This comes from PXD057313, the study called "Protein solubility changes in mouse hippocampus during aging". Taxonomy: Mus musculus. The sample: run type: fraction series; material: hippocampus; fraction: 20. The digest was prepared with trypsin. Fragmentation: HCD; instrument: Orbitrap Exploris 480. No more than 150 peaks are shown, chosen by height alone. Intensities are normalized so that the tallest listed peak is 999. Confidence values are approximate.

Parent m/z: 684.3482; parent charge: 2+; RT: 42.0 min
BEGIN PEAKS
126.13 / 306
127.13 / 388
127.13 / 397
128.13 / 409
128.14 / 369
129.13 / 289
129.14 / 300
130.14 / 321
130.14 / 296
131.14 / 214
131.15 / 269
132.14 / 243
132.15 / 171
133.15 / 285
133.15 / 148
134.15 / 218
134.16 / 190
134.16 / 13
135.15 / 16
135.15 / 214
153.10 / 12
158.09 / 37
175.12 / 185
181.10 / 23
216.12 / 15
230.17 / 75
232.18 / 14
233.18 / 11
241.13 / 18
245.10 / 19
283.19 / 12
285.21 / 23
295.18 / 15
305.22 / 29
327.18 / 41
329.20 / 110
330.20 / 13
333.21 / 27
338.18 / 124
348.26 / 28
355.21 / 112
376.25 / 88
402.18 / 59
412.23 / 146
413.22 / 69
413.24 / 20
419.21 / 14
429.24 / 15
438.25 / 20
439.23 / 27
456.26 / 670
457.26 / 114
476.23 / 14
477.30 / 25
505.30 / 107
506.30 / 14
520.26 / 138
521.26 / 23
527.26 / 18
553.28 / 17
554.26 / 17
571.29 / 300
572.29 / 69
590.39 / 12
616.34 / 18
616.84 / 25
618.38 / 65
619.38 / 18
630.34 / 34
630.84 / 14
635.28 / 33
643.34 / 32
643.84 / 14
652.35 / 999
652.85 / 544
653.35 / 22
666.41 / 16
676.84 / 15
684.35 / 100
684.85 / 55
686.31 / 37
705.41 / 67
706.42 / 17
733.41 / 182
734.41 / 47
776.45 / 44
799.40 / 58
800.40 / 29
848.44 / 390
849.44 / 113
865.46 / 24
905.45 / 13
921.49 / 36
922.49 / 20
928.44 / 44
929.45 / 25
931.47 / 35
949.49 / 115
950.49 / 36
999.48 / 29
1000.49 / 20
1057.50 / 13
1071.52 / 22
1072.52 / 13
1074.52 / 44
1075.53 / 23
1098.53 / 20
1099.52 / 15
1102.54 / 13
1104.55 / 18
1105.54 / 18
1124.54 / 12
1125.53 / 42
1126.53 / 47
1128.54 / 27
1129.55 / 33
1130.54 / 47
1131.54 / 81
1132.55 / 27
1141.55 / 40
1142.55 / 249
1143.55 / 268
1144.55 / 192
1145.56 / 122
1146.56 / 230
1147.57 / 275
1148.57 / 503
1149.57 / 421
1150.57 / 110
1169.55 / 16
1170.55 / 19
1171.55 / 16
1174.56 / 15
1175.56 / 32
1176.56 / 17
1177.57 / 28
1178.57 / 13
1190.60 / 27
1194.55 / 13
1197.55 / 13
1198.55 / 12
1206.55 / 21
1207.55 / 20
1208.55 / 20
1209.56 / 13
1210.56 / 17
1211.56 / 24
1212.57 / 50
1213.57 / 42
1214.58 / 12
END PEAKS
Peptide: [TMTpro]-AELDDTPM[Oxidation]R
Estimated confidence: near certain, 99%
Elemental formula: C50[13C]7H95N13[15N]2O21S; Calculated monoisotopic mass: 1366.6723 Da; Precursor mass error: +7.0 ppm; Cleavages seen: 7 of 8; Organism: Mus musculus; Neutral mass: 1366.682 Da; Order not shown by the fragments: P7-M8
What each peak is: 175.12 [y1], 419.21 [y3], 520.26 [y4], 635.28 [y5], 376.25 [b1], 505.30 [b2], 618.38 [b3], 733.41 [b4], 848.44 [b5], 949.49 [b6], 158.09 [y1-17], 355.21 [y3-64], 402.18 [y3-17], 456.26 [y4-64], 571.29 [y5-64], 686.31 [y6-64], 799.40 [y7-64], 928.44 [y8-64], 931.47 [b6-18], 1175.56 [b8-18], 348.26 [a1], 477.30 [a2], 590.39 [a3], 705.41 [a4], 921.49 [a6], 652.35 [precursor-64^2], 684.35 [precursor^2], 305.22 [intact tag], 126.13 [reporter], 127.13 [reporter], 127.13 [reporter], 128.13 [reporter], 128.14 [reporter], 129.13 [reporter], 129.14 [reporter], 130.14 [reporter], 130.14 [reporter], 131.14 [reporter], 131.15 [reporter], 132.14 [reporter], 132.15 [reporter], 133.15 [reporter], 133.15 [reporter], 134.15 [reporter], 134.16 [reporter], 134.16 [reporter], 135.15 [reporter], 135.15 [reporter], 457.26 [y4-64 M+1], 506.30 [b2 M+1], 521.26 [y4 M+1], 572.29 [y5-64 M+1], 619.38 [b3 M+1], 652.85 [precursor-64^2 M+1], 653.35 [precursor-64^2 M+2], 684.85 [precursor^2 M+1], 706.42 [a4 M+1], 734.41 [b4 M+1], 800.40 [y7-64 M+1], 849.44 [b5 M+1], 922.49 [a6 M+1], 929.45 [y8-64 M+1], 950.49 [b6 M+1], 1176.56 [b8-18 M+1]